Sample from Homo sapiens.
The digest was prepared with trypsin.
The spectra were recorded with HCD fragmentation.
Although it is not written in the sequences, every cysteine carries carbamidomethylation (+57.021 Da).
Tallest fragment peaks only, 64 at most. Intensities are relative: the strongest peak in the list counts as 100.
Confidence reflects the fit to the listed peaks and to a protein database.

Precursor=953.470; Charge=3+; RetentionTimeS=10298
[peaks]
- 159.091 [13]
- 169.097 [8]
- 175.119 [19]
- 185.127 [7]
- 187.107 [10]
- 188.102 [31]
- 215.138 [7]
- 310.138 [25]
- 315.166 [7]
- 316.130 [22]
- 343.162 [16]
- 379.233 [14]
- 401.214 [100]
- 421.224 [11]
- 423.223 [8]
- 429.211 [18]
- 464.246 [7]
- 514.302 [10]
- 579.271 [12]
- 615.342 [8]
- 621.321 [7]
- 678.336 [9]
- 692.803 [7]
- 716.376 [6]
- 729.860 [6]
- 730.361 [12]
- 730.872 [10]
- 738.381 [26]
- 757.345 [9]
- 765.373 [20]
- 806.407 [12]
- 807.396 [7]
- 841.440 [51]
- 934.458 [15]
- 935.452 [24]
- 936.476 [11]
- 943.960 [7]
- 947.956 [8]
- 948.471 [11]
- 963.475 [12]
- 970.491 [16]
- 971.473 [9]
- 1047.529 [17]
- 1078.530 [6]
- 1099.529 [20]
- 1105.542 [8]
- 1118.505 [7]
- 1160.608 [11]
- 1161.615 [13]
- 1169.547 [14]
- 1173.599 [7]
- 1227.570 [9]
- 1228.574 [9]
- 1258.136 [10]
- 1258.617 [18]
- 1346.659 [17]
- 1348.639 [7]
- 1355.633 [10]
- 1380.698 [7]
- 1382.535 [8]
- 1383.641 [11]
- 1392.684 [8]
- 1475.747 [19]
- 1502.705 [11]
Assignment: SSPAPPDLPTPGSAAGVQQEEPETIPER picked at isotope +1 (fairly confident, 90%)
Formula: C122H193N33O46
Share of listed intensity explained: 45%
Bonds covered: 13 of 27
Species: Homo sapiens
Order taken from the database: S1-A4, P5-L8, P9-T10, P11-A15, G16-V17, P22-E23, P26-E27
Annotation: y(1) = 175.119, y(3) = 401.214, y(4) = 514.302, y(5) = 615.342, y(7) = 841.440, y(7)++ = 421.224, y(8) = 970.491, y(9) = 1099.529, y(10) = 1227.570, y(11) = 1355.633, y(11)++ = 678.336, y(18)++ = 947.956, y(24)++ = 1258.136, b(4) = 343.162, b(8) = 765.373, b(10) = 963.475, b(15) = 1346.659, a(4) = 315.166, int PPD = 310.138, int PPDL = 423.223, int PPDLPT = 621.321, y(10) M+1 = 1228.574